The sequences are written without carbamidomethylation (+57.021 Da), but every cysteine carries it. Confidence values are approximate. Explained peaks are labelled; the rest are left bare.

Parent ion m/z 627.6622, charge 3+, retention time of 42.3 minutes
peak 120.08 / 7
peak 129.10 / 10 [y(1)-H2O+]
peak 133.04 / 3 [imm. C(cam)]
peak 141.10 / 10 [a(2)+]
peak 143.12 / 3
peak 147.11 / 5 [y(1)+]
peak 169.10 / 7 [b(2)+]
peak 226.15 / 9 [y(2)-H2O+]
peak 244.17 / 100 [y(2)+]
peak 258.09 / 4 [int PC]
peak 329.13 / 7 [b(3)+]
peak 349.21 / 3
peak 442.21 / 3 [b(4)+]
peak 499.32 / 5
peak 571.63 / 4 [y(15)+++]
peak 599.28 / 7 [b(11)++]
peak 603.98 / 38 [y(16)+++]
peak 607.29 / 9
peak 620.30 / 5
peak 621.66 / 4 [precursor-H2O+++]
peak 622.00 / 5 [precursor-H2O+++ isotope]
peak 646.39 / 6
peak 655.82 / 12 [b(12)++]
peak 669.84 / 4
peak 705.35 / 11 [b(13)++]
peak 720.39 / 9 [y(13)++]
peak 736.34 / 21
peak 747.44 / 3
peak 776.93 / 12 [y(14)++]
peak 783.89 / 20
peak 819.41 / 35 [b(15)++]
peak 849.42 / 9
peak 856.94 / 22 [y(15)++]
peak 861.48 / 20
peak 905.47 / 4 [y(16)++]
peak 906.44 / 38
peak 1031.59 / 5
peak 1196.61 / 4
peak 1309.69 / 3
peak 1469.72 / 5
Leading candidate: APCLCLRGGPDLVLDPK
Conf.: 0.99
Elemental formula: C81H137N23O24S2 | Calculated monoisotopic mass: 1879.9648 Da | Explained intensity: 65% | Measured neutral mass: 1879.965 Da | Stretches of unproven order: C5-D11, L14-D15
Likely co-fragmented peptide: KISGLFTNIGLEEETTK (3+, m/z 627.34): y(3)+ = 349.21, b(5)+ = 499.32, y(5)+ = 607.29, b(6)+ = 646.39, y(6)+ = 736.34, b(7)+ = 747.44, y(7)+ = 849.42, b(8)+ = 861.48, y(8)+ = 906.44, b(10)+ = 1031.59

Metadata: Sample details: run type: standard. The peptide ions were fragmented by HCD. Source: synthetic peptides.